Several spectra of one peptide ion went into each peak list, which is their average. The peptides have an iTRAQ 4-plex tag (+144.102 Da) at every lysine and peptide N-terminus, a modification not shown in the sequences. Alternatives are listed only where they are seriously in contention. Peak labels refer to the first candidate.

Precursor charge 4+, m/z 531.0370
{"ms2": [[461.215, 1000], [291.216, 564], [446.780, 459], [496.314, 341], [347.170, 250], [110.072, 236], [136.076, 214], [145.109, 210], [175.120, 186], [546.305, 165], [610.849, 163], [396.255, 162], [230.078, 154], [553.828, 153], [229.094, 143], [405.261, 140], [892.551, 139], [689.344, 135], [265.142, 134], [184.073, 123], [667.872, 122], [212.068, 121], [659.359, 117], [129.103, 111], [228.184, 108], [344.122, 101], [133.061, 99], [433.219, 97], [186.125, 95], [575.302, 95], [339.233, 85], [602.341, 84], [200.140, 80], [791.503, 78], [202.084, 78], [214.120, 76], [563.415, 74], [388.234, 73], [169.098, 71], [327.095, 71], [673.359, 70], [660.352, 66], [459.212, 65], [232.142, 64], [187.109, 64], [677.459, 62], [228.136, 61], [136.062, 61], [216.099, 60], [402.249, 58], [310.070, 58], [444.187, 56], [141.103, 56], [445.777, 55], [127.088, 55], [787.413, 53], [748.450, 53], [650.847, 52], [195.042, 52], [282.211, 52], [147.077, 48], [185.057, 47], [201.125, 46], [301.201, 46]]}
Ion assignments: 291.216 y1 +K, 563.415 y2 +K, 282.211 y2^2, 677.459 y3 +N, 339.233 y3^2, 791.503 y4 +N, 396.255 y4^2, 892.551 y5 +T, 446.780 y5^2, 496.314 y6^2 +V, 553.828 y7^2 +D, 610.849 y8^2 +N, 667.872 y9^2 +N, 232.142 b1 +S, 347.170 b2 +D, 461.215 b3 +N, 787.413 b6 +INV, 602.341 y8-NH3^2, 659.359 y9-NH3^2, 444.187 b3-NH3, 433.219 a3, 186.125 internal NV-CO, 200.140 internal NI-CO, 201.125 internal VT, 202.084 internal DN-CO, 214.120 internal NV, 216.099 internal TN, 228.136 internal NI, 229.094 internal NN, 230.078 internal DN, 344.122 internal NND, 145.109 tag ion
Possible peptides:
1. SDNINVNNDVTNNKK | high
PTMs: only the fixed ones
Chemical formula: C79[13C]9H149N26[15N]3O31
Theoretical neutral mass: 2120.1187 Da
Intensity explained: 64%
Cleavages seen: 12 of 14

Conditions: The sample was obtained from Plasmodium falciparum. Ions fragmented via HCD.